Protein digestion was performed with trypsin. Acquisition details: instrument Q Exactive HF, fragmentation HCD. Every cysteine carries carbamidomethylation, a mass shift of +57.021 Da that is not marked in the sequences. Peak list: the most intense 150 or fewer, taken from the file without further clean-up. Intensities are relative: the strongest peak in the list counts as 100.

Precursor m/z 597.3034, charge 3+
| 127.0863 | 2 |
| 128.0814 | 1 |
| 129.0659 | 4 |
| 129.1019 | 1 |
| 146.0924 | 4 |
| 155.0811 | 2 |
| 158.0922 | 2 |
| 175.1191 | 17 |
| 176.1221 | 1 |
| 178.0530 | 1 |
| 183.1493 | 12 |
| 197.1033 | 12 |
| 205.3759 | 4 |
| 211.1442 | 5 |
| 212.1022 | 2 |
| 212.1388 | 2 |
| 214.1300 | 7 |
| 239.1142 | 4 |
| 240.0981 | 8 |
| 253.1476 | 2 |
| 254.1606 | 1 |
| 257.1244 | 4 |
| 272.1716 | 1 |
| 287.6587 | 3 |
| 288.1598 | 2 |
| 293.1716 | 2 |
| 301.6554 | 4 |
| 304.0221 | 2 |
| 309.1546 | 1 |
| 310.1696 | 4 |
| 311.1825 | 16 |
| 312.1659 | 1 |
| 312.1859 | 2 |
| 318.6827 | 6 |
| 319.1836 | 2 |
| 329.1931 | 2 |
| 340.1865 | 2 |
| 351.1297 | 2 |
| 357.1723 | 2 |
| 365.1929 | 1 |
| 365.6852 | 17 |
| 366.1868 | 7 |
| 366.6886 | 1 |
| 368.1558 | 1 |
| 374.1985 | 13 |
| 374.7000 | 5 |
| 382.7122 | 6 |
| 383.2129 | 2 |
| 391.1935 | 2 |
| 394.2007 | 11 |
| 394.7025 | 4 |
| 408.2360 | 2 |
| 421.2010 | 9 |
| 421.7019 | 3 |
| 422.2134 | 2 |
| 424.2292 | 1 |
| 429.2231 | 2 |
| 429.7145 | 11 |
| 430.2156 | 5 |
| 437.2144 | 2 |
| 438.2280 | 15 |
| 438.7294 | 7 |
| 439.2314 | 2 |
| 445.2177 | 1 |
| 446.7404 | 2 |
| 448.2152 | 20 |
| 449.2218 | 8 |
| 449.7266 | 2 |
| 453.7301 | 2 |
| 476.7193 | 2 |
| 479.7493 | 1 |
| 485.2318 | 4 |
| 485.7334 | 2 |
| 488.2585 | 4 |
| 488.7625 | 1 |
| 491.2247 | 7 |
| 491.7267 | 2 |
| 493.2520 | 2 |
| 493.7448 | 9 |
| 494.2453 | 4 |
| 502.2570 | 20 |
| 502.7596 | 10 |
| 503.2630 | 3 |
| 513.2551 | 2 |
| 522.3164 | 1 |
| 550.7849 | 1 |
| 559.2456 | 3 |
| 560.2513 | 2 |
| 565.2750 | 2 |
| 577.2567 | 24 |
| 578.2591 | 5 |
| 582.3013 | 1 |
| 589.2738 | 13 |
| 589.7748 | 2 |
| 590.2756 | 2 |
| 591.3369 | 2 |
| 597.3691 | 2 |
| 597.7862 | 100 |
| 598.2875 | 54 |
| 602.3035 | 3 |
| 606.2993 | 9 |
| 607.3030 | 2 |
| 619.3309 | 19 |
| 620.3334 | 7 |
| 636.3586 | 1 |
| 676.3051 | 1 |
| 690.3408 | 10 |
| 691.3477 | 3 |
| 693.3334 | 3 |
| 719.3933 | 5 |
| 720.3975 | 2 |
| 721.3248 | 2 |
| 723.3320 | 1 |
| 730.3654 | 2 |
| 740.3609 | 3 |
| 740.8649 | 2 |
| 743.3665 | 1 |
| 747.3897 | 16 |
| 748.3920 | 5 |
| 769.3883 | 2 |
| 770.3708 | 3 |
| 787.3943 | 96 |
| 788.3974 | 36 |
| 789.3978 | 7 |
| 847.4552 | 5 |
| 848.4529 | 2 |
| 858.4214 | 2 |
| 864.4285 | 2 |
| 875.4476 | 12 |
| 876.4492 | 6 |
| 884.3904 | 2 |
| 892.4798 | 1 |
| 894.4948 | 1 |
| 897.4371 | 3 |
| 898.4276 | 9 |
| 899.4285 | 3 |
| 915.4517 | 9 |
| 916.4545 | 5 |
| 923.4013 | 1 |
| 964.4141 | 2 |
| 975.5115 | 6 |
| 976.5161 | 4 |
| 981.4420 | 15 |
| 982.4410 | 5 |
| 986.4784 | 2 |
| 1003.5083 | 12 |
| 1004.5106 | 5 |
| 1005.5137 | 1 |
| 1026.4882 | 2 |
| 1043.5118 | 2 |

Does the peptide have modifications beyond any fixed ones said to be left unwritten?
Negative.

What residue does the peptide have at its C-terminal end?
The residue is arginine (R).

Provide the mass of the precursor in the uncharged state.
First m/z − 1.00728, then × 3: 1788.888 Da.

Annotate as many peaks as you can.
787.3943 [y7] | 788.3974 [y7 isotope] | 577.2567 [y5] | 502.2570 [b9++] | 448.2152 [y4] | 619.3309 [b6] | 365.6852 [b7-NH3++] | 175.1191 [y1] | 311.1825 [b3] | 747.3897 [b7] | 438.2280 [b8++] | 374.1985 [b7++] | 875.4476 [b8] | 183.1493 [int PI-CO] | 1003.5083 [b9] | 429.7145 [b8-NH3++] | 394.2007 [y7++] | 502.7596 [b9++ isotope] | 690.3408 [y6] | 915.4517 [y8] | 493.7448 [b9-NH3++] | 898.4276 [y8-NH3] | 449.2218 [y4 isotope] | 789.3978 [y7 2nd isotope] | 366.1868 [b7-NH3++ isotope] | 438.7294 [b8++ isotope] | 620.3334 [b6 isotope] | 975.5115 [a9] | 876.4492 [b8 isotope] | 748.3920 [b7 isotope] | 430.2156 [b8-NH3++ isotope] | 1004.5106 [b9 isotope] | 578.2591 [y5 isotope] | 374.7000 [b7++ isotope] | 211.1442 [int PI] | 719.3933 [a7] | 916.4545 [y8 isotope] | 847.4552 [a8] | 310.1696 [b6++] | 976.5161 [a9 isotope] | 301.6554 [b6-NH3++] | 257.1244 [int QQ] | 494.2453 [b9-NH3++ isotope] | 394.7025 [y7++ isotope] | 488.2585 [b5-NH3] | 559.2456 [y5-H2O] | 899.4285 [y8-NH3 isotope] | 740.3609 [y13++] | 602.3035 [b6-NH3] | 770.3708 [y7-NH3] | 691.3477 [y6 isotope] | 693.3334 [int PPNQQQ] | 503.2630 [b9++ 2nd isotope] | 897.4371 [y8-H2O] | 565.2750 [int PPNQQ] | 730.3654 [b7-NH3] | 312.1859 [b3 isotope] | 769.3883 [y7-H2O] | 848.4529 [a8 isotope] | 127.0863 [a2] | 340.1865 [int PIE] | 493.2520 [b9-H2O++] | 1043.5118 [y9] | 408.2360 [b4] | 513.2551 [y9-H2O++] | 155.0811 [b2] | 253.1476 [b5++] | 591.3369 [a6] | 429.2231 [b8-H2O++] | 158.0922 [y1-NH3] | 391.1935 [y3] | 858.4214 [b8-NH3] | 740.8649 [y13++ isotope] | 212.1022 [int PN] | 1026.4882 [y9-NH3] | 720.3975 [a7 isotope] | 293.1716 [b3-H2O] | 437.2144 [int PPNQ] | 986.4784 [b9-NH3] | 560.2513 [y5-H2O isotope] | 439.2314 [b8++ 2nd isotope] | 366.6886 [b7-NH3++ 2nd isotope] | 550.7849 [b10++] | 365.1929 [b7-H2O++] | 309.1546 [int PPN] | 254.1606 [int PR] | 1005.5137 [b9 2nd isotope] | 176.1221 [y1 isotope]

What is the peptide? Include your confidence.
1. GPRPPNQQQPIEGTDR [0.99]
Further peaks fit a co-eluting peptide: GRPYDYNGPR (2+), giving 214.1300 [b2] | 272.1716 [y2] | 329.1931 [y3] | 589.2738 [b5] | 606.2993 [y5] | 721.3248 [y6] | 884.3904 [y7] | 923.4013 [b8] | 981.4420 [y8]